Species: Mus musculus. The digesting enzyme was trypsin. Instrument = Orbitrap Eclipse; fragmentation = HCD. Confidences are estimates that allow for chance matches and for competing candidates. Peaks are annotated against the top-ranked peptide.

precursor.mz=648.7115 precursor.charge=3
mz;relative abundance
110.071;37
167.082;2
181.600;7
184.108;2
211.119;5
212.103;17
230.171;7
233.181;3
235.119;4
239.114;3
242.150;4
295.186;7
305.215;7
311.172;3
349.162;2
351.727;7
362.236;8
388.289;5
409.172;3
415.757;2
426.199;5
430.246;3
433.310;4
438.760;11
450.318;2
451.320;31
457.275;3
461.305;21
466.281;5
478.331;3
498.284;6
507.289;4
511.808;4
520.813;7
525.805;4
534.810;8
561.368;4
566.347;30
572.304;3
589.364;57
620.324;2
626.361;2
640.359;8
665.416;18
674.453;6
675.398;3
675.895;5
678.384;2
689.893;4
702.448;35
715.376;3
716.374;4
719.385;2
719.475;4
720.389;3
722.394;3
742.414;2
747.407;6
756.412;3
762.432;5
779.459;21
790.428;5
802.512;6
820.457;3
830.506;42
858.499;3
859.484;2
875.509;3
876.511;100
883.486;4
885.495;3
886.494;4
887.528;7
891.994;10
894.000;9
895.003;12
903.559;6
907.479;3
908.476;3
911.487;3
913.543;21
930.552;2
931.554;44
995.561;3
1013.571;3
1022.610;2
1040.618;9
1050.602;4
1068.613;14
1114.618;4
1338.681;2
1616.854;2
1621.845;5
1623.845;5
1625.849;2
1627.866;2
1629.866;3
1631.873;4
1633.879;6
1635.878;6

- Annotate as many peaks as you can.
  451.32 (y1); 566.35 (y2); 665.42 (y3); 779.46 (y4); 876.51 (y5); 438.76 (y5++); 1013.57 (y6); 507.29 (y6++); 1114.62 (y7); 678.38 (y9++); 742.41 (y10++); 362.24 (b1); 461.31 (b2); 589.36 (b3); 702.45 (b4); 830.51 (b5); 931.55 (b6); 1068.61 (b7); 534.81 (b7++); 640.36 (b9++); 689.89 (b10++); 747.41 (b11++); 762.43 (y4-NH3); 858.50 (y5-H2O); 859.48 (y5-NH3); 430.25 (y5-NH3++); 995.56 (y6-H2O); 498.28 (y6-H2O++); 913.54 (b6-H2O); 1050.60 (b7-H2O); 525.81 (b7-H2O++); 433.31 (a2); 561.37 (a3); 674.45 (a4); 802.51 (a5); 903.56 (a6); 1040.62 (a7); 184.11 (PN-CO internal); 211.12 (TH-CO internal); 212.10 (PN internal); 235.12 (HP internal); 239.11 (TH internal); 242.15 (QL internal); 311.17 (PNV internal); 349.16 (HPN internal); 426.20 (PNVD internal); 110.07 (imm. H); 305.22 (cleaved tag)

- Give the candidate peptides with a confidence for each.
  [TMTpro]-GVQLQTHPNVDK[TMTpro]
Posterior probability: 99%

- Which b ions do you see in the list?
  b1, b2, b3, b4, b5, b6, b7, b9, b10 and b11.

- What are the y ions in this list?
  y1, y2, y3, y4, y5, y6, y7, y9 and y10.

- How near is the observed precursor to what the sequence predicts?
  We calculate m/z 648.7101, so the error is +2.1 ppm.

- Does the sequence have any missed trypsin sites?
  None were missed.